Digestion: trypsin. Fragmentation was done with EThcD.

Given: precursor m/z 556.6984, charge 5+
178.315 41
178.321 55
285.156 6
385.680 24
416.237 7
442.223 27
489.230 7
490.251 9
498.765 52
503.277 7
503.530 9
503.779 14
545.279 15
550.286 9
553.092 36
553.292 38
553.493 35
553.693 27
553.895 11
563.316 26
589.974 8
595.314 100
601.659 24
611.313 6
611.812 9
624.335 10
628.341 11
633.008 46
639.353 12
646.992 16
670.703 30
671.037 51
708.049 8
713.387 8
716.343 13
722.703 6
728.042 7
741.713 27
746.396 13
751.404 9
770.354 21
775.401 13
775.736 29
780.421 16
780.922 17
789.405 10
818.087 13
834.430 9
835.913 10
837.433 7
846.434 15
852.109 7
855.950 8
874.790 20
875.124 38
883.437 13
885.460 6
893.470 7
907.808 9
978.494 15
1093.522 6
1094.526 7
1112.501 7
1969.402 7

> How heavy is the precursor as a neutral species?
Mass (neutral) 2778.456 Da, computed as (m/z − 1.00728) × 5.

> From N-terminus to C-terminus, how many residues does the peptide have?
Residues: 26.

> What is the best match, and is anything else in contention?
RANGENGALLGAPIAHKDLFC(cam)TQGIR
Confidence: good

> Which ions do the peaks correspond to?
385.680 [b8++], 416.237 [c4], 442.223 [b9++], 490.251 [b10-NH3++], 498.765 [b10++], 545.279 [c5], 553.092 [p-H2O^5], 553.292 [p-NH3^5], 553.493 [p-NH3^5 isotope], 553.693 [p-NH3^5 2nd isotope], 553.895 [p-NH3^5 3rd isotope], 563.316 [c17+++], 589.974 [z16+++], 595.314 [y16+++], 601.659 [c18+++], 633.008 [y17+++], 639.353 [c19+++], 670.703 [y18+++], 671.037 [y18+++ isotope], 708.049 [z20+++], 713.387 [y20+++], 716.343 [c7], 741.713 [c21+++], 751.404 [y21+++], 770.354 [b8], 775.401 [c22+++], 775.736 [c22+++ isotope], 780.421 [c16++], 780.922 [c16++ isotope], 818.087 [c23+++], 855.950 [z15++], 874.790 [c25+++], 875.124 [y25+++], 883.437 [b9], 893.470 [b18++], 978.494 [z8], 1093.522 [z9], 1094.526 [z9+H]

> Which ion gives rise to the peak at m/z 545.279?
The signal at m/z 545.279 is annotated c5: the first 5 residues (RANGE), charge 1+.

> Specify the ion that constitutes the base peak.
m/z 595.314 is y16+++: the last 16 residues (GAPIAHKDLFCTQGIR), charge 3+.

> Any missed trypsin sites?
The sequence shows 2: after R1 and K17.

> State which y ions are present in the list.
y16, y17, y18, y20, y21 and y25.